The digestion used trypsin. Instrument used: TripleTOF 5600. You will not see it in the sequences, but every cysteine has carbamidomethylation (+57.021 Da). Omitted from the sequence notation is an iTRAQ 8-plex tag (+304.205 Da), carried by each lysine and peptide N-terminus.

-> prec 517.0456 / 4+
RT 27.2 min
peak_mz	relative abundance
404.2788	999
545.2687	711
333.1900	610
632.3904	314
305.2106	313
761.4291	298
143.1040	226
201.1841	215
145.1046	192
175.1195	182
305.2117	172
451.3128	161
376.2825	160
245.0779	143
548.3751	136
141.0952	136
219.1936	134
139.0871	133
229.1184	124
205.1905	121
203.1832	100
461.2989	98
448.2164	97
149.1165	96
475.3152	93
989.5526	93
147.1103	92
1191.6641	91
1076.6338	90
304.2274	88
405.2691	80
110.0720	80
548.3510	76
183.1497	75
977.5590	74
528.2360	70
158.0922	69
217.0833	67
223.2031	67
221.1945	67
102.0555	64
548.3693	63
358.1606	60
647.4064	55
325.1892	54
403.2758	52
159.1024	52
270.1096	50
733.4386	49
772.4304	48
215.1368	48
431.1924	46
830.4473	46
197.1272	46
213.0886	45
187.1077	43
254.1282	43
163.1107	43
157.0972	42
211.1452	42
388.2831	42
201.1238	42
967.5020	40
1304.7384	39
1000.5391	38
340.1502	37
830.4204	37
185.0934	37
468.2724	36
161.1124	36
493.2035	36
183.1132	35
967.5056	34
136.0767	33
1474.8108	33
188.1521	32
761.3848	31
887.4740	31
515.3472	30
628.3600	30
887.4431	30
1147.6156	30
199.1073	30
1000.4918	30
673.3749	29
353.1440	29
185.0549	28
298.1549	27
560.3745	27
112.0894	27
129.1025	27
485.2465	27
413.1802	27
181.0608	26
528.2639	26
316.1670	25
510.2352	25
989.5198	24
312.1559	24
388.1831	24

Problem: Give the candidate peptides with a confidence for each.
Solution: VIDELDVKPDGTR
Posterior probability: 99%

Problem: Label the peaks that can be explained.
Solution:
immonium E 102.0555
y1-NH3 158.0922
y1 175.1195
internal PD-CO 185.0934
internal ID-CO 201.1238
internal PD 213.0886
internal DE-CO 217.0833
internal ID 229.1184
internal DE 245.0779
internal PDG 270.1096
tag ion 305.2117
y3-NH3 316.1670
y3 333.1900
internal IDE-H2O 340.1502
internal IDE 358.1606
a1 376.2825
b1 404.2788
y4-NH3 431.1924
y4 448.2164
y5-NH3 528.2360
y5 545.2687
b3 632.3904
internal DVK 647.4064
a4 733.4386
b4 761.4291
y6 977.5590
b6 989.5526
y7 1076.6338
y8 1191.6641
y9 1304.7384

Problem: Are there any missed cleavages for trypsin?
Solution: Missed sites: 0.